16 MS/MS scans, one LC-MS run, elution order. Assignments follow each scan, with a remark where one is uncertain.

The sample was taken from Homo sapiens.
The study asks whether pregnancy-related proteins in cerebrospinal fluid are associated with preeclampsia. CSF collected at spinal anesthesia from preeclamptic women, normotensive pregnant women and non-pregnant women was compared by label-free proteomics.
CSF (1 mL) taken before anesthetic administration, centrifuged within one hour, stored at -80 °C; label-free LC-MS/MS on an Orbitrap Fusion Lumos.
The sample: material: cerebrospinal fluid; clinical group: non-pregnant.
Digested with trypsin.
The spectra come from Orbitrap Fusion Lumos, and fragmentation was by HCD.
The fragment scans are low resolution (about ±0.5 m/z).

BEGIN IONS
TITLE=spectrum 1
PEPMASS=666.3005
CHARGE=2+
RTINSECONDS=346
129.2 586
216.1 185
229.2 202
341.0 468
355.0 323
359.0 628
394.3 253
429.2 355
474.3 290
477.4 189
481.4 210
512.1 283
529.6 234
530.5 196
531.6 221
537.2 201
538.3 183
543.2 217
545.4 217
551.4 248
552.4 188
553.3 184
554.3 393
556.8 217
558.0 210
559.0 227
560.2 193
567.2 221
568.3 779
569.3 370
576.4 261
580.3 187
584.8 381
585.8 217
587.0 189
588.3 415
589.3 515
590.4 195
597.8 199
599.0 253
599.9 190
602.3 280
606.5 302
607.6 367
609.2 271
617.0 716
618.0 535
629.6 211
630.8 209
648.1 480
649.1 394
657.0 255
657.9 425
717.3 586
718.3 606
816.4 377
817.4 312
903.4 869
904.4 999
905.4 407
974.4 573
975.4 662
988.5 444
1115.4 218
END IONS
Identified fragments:
474.3	y5
588.3	y6
717.3	y7
816.4	y8
903.4	y9
974.4	y10
609.2	y12^2
229.2	b3
429.2	b5
Proposed peptides:
  GGNQ(deam)ASVENGNAGR (0.80)
  GGNQASVEN(deam)GNAGR (0.10)
  GGN(deam)QASVENGNAGR (0.05)

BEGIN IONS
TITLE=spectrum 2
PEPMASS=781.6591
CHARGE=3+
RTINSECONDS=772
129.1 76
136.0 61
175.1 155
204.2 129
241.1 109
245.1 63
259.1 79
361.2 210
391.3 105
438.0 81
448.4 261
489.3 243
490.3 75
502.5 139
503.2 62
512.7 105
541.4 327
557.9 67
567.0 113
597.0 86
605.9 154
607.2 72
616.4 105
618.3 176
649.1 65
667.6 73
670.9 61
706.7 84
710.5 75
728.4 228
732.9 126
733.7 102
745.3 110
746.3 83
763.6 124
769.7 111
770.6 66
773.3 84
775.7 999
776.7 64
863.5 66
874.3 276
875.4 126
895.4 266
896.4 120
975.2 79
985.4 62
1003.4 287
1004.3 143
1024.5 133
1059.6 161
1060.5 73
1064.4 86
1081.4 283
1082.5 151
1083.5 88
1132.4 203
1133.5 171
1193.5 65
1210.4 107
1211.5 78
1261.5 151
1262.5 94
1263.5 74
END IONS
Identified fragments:
175.1	y1
361.2	y3
489.3	y4
245.1	y4^2
618.3	y5
391.3	y6^2
895.4	y7
448.4	y7^2
1024.5	y8
512.7	y8^2
1081.4	y9
541.4	y9^2
1210.4	y10
605.9	y10^2
745.3	b6
874.3	b7
438.0	b7^2
1003.4	b8
502.5	b8^2
1132.4	b9
567.0	b9^2
1261.5	b10
1193.5	y10-17
985.4	b8-18
557.9	b9-18^2
775.7	precursor-18^3
136.0	Y immonium
490.3	y4 M+1
875.4	b7 M+1
896.4	y7 M+1
1004.3	b8 M+1
1082.5	y9 M+1
1133.5	b9 M+1
1211.5	y10 M+1
1262.5	b10 M+1
Proposed peptides:
  SQREDEEEEEGENYQ(deam)KGER isolated at M+1 (0.90)

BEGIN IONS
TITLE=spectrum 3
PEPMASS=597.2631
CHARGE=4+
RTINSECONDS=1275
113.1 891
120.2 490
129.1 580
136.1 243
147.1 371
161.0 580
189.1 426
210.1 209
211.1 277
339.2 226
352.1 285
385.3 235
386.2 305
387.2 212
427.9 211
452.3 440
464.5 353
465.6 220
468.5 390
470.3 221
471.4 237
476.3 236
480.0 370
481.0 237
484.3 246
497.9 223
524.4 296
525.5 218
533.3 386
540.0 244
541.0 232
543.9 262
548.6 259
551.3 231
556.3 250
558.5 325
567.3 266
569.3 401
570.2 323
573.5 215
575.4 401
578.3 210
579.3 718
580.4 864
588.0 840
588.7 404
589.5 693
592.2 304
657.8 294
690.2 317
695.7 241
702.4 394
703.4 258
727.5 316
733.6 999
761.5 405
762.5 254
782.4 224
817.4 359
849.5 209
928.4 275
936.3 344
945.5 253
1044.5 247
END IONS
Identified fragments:
147.1	y1
702.4	y6
817.4	y7
945.5	y8
1044.5	y9
695.7	y13^2
464.5	y13^3
189.1	b2
551.3	b5
129.1	y1-18
928.4	y8-17
161.0	a2
120.2	F immonium
Proposed peptides:
  GMDSC(cam)KGDSGGAFAVQDPNDKTK isolated at M+1 (0.30)

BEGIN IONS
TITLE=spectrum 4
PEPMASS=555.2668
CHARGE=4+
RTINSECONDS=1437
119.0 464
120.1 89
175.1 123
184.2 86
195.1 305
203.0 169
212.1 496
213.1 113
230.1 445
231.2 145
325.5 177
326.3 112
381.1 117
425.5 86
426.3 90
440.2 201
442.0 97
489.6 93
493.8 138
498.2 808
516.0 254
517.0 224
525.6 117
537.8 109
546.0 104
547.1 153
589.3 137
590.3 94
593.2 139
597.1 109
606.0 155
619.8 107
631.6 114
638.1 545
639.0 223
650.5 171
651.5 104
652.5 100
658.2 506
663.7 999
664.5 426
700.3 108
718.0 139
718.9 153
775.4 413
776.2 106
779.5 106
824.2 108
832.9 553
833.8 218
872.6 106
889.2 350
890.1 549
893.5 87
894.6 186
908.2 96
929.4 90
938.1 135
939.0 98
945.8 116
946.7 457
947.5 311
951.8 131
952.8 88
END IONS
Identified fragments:
175.1	y1
650.5	y5
779.5	y6
894.6	y7
638.1	y10^2
775.4	y12^2
832.9	y13^2
889.2	y14^2
946.7	y15^2
631.6	y15^3
663.7	y16^3
230.1	b2
212.1	b2-18
Proposed peptides:
  TQPNLDNC(cam)PFHDQ(deam)PHLKR (0.50)
  TQPNLDN(deam)C(cam)PFHDQPHLKR (0.45)

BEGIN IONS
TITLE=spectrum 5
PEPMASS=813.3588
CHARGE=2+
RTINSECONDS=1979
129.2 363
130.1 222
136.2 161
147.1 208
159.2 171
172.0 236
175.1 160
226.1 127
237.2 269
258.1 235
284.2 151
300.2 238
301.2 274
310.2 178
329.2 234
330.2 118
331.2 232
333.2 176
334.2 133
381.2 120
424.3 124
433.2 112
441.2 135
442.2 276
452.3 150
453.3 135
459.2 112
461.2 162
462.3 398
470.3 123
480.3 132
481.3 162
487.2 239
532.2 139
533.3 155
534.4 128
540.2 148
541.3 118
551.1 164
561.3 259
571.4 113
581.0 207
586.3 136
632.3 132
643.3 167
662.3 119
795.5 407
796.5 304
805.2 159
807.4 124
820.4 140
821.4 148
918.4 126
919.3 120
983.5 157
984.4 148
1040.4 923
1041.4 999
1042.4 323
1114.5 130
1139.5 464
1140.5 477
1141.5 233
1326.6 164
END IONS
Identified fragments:
147.1	y1
333.2	y3
462.3	y4
820.4	y7
983.5	y8
1040.4	y9
1139.5	y10
172.0	b2
301.2	b3
487.2	b4
586.3	b5
643.3	b6
129.2	y1-18
459.2	a4
136.2	Y immonium
159.2	W immonium
Proposed peptides:
  GNQ(deam)WVGYDDQESVK (0.75)
  GN(deam)QWVGYDDQESVK (0.20)

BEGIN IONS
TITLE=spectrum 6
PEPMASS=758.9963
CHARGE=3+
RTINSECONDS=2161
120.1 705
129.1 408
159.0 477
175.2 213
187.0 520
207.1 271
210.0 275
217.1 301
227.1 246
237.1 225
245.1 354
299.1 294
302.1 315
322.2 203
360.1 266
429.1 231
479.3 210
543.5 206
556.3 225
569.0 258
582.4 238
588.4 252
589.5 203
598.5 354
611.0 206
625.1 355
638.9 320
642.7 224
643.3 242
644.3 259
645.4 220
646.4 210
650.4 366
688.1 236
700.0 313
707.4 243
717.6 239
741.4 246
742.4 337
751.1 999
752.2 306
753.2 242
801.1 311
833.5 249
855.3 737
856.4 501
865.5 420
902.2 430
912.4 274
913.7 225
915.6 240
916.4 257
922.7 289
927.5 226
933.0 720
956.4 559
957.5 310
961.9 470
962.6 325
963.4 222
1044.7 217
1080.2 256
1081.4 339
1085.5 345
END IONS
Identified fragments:
175.2	y1
322.2	y2
643.3	y5
855.3	y7
956.4	y8
1085.5	y9
543.5	y9^2
642.7	y11^2
429.1	y11^3
707.4	y12^2
751.1	y13^2
922.7	y16^2
1044.7	y18^2
187.0	b2
302.1	b3
159.0	a2
120.1	F immonium
856.4	y7 M+1
957.5	y8 M+1
Proposed peptides:
  GEDEDEVSEAQETPDHAIFR isolated at M+1 (0.80)

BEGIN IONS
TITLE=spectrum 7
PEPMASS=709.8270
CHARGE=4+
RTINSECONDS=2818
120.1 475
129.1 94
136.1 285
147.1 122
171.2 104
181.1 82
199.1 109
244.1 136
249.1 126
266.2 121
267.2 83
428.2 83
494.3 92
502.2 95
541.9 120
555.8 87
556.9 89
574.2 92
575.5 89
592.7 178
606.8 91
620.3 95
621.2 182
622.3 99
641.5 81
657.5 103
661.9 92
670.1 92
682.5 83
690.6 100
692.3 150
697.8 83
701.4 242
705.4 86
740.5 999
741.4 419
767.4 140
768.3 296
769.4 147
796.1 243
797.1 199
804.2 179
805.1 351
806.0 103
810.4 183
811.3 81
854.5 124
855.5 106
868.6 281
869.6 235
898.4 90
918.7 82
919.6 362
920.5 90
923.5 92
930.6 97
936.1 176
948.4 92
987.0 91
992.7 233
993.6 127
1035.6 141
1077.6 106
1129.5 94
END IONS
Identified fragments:
147.1	y1
810.4	y6
923.5	y7
641.5	y10^2
692.3	y11^2
740.5	y12^2
805.1	y13^2
854.5	y14^2
936.1	y15^2
690.6	y17^3
266.2	b2
621.2	b5
768.3	b6
1129.5	b9
129.1	y1-18
249.1	b2-17
948.4	b8-18 or b16-18^2
705.4	precursor-18^4
120.1	F immonium
136.1	Y immonium
622.3	b5 M+1
769.4	b6 M+1
811.3	y6 M+1
Proposed peptides:
  HQPQ(deam)EFPTYVEPTNDEIC(cam)EAFRK (0.55)
  HQ(deam)PQEFPTYVEPTNDEIC(cam)EAFRK (0.15)
  HQPQEFPTYVEPTN(deam)DEIC(cam)EAFRK (0.10)

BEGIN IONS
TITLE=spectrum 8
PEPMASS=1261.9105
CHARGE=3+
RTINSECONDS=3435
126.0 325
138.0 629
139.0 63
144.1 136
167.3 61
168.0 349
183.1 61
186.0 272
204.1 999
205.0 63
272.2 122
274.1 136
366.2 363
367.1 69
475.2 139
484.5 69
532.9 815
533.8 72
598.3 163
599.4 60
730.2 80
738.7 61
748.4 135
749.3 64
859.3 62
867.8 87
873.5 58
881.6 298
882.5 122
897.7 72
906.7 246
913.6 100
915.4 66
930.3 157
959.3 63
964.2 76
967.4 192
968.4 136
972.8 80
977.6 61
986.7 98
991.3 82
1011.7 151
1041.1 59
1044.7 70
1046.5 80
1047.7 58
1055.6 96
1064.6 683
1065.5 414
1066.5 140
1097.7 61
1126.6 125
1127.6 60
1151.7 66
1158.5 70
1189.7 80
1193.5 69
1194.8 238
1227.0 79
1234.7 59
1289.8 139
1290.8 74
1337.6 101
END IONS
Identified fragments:
272.2	y2
598.3	y6
967.4	y11
1064.6	y12
532.9	y12^2
1193.5	y13
1337.6	y15
906.7	y19^2
1011.7	y21^2
1055.6	b9
1126.6	b10
1289.8	b11
881.6	b16^2
930.3	b17^2
986.7	b18^2
1046.5	y12-18
977.6	b18-18^2
274.1	a3
599.4	y6 M+1
968.4	y11 M+1
1065.5	y12 M+1
1127.6	b10 M+1
1290.8	b11 M+1
Proposed peptides:
  FPGIRPEEEAYGEDGNPLPDFDGSEPPGAGSPASAPR isolated at M+1 (0.70)
  FPGIRPEEEAYGEDGN(deam)PLPDFDGSEPPGAGSPASAPR (0.15)

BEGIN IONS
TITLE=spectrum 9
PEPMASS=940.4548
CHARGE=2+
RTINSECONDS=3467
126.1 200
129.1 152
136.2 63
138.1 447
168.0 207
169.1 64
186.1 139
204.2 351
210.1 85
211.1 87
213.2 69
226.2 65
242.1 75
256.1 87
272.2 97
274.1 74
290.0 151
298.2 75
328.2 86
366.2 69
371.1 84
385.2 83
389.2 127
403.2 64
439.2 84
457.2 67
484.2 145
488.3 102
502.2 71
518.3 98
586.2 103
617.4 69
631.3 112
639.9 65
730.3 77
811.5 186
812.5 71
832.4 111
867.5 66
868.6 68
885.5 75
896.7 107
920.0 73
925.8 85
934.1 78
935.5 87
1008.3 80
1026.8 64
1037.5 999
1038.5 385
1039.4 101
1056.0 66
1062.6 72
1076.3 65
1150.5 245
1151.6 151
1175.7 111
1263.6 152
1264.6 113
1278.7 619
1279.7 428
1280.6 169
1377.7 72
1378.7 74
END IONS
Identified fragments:
272.2	y2
811.5	y7
1037.5	y9
1150.5	y10
1263.6	y11
290.0	b2
403.2	b3
518.3	b4
617.4	b5
730.3	b6
1280.6	b11
385.2	b3-18
812.5	y7 M+1
1038.5	y9 M+1
1151.6	y10 M+1
1264.6	y11 M+1
Proposed peptides:
  C(cam)Q(deam)LDVLLPEPNC(cam)PAPR (0.99)

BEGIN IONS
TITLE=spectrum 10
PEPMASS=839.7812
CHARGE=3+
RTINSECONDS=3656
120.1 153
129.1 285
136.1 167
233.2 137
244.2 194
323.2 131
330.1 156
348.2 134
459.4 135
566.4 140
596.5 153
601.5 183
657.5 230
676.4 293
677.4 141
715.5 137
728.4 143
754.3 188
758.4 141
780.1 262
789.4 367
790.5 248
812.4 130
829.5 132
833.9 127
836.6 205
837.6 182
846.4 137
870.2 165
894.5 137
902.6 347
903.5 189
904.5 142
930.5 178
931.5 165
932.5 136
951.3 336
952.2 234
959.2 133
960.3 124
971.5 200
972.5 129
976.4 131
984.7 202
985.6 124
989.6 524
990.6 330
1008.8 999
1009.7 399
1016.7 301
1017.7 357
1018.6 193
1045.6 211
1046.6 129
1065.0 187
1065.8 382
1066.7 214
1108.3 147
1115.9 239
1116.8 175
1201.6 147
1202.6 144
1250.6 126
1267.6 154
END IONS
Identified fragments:
244.2	y2
459.4	y4
657.5	y6
728.4	y7
829.5	y8
1017.7	y10
1267.6	y12
676.4	b6
789.4	b7
902.6	b8
989.6	b9
812.4	y8-17
129.1	y1-18 or a1
930.5	y9 or b17^2
136.1	Y immonium
677.4	b6 M+1
903.5	b8 M+1
990.6	b9 M+1
1018.6	y10 M+1
Proposed peptides:
  RYTIAALLSPYSYSTTAVVTNPK isolated at M+1 (0.55)

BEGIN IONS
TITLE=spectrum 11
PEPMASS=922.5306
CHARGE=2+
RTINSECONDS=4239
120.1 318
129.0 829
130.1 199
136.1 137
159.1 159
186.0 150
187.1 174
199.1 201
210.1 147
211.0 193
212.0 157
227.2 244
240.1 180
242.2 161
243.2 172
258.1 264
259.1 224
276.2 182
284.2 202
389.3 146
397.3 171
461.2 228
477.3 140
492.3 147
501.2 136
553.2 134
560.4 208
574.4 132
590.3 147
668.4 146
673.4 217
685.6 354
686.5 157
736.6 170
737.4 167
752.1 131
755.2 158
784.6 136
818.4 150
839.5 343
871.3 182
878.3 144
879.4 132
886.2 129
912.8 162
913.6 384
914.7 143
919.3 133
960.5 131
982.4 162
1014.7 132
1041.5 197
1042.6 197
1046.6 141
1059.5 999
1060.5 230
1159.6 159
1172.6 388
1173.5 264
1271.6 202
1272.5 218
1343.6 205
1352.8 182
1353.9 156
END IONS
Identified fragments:
871.3	y7
1041.5	y9
1352.8	y12
276.2	b2
389.3	b3
492.3	b4
1159.6	b10
129.0	y1-18
242.2	y2-18
243.2	y2-17
258.1	b2-18
685.6	y6 or b12^2
913.6	precursor-18^2
120.1	F immonium
159.1	W immonium
1353.9	y12 M+1
Proposed peptides:
  KFICPLTGLWPINTLK (0.80)

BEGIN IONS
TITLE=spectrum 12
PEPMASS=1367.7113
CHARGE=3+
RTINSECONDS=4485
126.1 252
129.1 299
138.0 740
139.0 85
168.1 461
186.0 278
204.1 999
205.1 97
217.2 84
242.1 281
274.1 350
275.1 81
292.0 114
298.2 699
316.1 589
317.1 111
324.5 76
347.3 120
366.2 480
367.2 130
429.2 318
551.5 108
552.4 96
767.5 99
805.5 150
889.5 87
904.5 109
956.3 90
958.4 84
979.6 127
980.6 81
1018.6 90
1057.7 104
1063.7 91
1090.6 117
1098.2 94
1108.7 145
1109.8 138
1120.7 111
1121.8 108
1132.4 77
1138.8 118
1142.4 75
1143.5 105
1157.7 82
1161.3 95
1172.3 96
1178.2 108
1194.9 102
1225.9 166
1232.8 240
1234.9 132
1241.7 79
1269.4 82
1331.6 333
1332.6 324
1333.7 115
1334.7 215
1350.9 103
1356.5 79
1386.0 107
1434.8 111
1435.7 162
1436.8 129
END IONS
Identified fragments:
347.3	y3
805.5	y7
904.5	y8
1090.6	y10
1331.6	y13
1234.9	y23^2
217.2	b2
316.1	b3
429.2	b4
767.5	b7
979.6	b9
1108.7	b10
1334.7	b12
1120.7	b20^2
1386.0	b25^2
129.1	y1-18
242.1	y2-18
298.2	b3-18
980.6	b9 M+1
1332.6	y13 M+1
Proposed peptides:
  DTVIKPLLVEPEGLEKETTFNSLLCPSGGEVSEELSLK (0.90)

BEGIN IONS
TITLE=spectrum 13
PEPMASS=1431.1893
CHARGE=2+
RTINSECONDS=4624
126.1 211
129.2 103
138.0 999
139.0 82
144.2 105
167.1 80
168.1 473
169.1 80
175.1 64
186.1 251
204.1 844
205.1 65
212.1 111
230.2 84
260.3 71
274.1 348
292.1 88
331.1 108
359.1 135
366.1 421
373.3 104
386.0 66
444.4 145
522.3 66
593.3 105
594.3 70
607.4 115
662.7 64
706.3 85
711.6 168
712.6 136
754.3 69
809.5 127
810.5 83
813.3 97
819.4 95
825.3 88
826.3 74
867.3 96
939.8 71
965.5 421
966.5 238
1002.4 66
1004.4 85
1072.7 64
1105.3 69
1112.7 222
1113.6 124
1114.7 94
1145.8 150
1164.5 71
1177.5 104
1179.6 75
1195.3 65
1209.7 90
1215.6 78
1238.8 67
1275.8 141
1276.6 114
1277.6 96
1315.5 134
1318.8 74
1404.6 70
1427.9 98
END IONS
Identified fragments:
260.3	y2
373.3	y3
444.4	y4
607.4	y5
754.3	y6
965.5	y8
1112.7	y9
1275.8	y10
230.2	b2
331.1	b3
825.3	b7
1215.6	b10
129.2	y1-18
212.1	b2-18
966.5	y8 M+1
1113.6	y9 M+1
1276.6	y10 M+1
Proposed peptides:
  TKTYSEDNFEELQYFPNFYALLK isolated at M+1 (0.65)
  TKTYSEDNFEELQ(deam)YFPNFYALLK (0.25)

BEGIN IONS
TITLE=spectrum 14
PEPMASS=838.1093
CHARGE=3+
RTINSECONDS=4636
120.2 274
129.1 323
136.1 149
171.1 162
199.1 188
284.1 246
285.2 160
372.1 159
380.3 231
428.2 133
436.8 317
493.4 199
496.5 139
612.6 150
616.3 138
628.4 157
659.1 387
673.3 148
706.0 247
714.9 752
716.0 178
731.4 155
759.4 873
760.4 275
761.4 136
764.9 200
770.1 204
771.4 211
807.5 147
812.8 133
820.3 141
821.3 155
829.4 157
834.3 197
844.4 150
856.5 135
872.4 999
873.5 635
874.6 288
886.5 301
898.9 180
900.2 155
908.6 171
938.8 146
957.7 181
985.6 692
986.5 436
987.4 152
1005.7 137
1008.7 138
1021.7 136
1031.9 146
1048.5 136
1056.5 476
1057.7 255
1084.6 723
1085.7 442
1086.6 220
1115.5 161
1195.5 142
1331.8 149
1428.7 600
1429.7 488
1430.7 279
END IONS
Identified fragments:
886.5	y7
1115.5	y9
616.3	y10^2
1331.8	y11
1428.7	y12
714.9	y12^2
764.9	y13^2
821.3	y14^2
136.1	b2^2
628.4	b5
759.4	b6
380.3	b6^2
872.4	b7
436.8	b7^2
985.6	b8
493.4	b8^2
1084.6	b9
129.1	y1-18
706.0	y12-18^2
731.4	a6
120.2	F immonium
760.4	b6 M+1
873.5	b7 M+1
986.5	b8 M+1
1085.7	b9 M+1
1429.7	y12 M+1
Proposed peptides:
  NRPFLMIIVPTDTQNIFFMSK (0.99)

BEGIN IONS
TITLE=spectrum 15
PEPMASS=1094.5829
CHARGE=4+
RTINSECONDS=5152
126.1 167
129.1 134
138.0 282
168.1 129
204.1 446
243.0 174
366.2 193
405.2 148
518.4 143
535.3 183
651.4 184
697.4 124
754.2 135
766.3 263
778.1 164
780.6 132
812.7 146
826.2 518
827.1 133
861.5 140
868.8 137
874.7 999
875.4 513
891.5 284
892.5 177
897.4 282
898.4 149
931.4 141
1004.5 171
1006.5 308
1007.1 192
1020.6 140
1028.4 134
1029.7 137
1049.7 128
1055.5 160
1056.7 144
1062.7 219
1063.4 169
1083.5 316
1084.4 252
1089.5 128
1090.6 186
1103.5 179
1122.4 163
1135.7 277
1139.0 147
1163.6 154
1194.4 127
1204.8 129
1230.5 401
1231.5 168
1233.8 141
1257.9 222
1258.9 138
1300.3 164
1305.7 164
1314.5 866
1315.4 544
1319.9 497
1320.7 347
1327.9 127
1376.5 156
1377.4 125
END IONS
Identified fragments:
651.4	y5
766.3	y6
897.4	y7
1083.5	y8
1230.5	y9
826.2	y13^2
874.7	y14^2
1319.9	y22^2
1376.5	y23^2
812.7	b15^2
1257.9	b23^2
1314.5	b24^2
1163.6	b21-18^2
898.4	y7 M+1
1084.4	y8 M+1
1231.5	y9 M+1
Proposed peptides:
  EKLEPITLQSGQSLVLPC(cam)RPPIGLPPPIIFWMDNSFQR isolated at M+1 (0.20)
  EKLEPITLQSGQSLVLPC(cam)R(cit)PPIGLPPPIIFWMDNSFQR (0.10)
  EKLEPITLQ(deam)SGQSLVLPC(cam)RPPIGLPPPIIFWMDNSFQR (0.05)

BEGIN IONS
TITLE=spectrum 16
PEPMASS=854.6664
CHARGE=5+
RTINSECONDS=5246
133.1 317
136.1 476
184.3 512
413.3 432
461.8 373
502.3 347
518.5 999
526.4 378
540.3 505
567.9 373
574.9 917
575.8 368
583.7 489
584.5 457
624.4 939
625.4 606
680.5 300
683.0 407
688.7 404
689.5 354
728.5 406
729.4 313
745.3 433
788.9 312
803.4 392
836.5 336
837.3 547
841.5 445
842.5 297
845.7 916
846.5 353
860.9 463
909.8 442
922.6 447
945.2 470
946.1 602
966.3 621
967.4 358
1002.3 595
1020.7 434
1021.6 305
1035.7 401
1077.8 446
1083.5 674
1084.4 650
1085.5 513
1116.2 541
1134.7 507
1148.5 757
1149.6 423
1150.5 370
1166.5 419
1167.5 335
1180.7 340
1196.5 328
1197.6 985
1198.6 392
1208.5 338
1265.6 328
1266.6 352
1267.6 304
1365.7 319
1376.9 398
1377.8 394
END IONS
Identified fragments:
502.3	y4
845.7	y7
1208.5	y10
1376.9	y12
922.6	b8
461.8	b8^2
1035.7	b9
518.5	b9^2
567.9	b10^2
624.4	b11^2
1077.8	b19^2
136.1	Y immonium
846.5	y7 M+1
1377.8	y12 M+1
Proposed peptides:
  TIHLTMPQLVLQGSYDLQDLLAQAELPAILHTELNLQK isolated at M+1 (0.80)
  TIHLTMPQLVLQGSYDLQDLLAQ(deam)AELPAILHTELNLQK (0.05)